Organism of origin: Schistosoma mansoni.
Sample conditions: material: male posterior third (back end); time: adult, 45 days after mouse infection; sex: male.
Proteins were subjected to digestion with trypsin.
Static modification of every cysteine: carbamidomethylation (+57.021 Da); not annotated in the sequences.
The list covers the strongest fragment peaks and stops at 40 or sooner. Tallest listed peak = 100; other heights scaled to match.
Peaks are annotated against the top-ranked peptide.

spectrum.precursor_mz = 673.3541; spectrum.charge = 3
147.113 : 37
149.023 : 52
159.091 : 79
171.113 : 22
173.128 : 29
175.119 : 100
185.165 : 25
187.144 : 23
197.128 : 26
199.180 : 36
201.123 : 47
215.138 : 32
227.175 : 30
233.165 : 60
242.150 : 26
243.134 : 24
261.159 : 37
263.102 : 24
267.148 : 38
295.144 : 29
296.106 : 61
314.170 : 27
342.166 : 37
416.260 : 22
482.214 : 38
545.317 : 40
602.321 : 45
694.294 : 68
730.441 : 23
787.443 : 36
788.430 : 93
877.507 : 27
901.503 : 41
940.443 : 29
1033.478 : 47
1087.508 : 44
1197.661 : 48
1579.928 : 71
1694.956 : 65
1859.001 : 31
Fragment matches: y1 +R (175.119), y4 +LAW (545.317), y6 +LE (787.443), y10 (1197.661), y13 +LLR (1579.928), y14 +D (1694.956), b8 (1033.478), a2 (296.106), int DVV (314.170), immonium W (159.091)
Putative peptide: CYDLLRPDVVLELAWR - good
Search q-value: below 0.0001
From protein: Clathrin heavy chain (A0A3Q0KQD5)
Species: Schistosoma mansoni
Observed mass: 2017.040 Da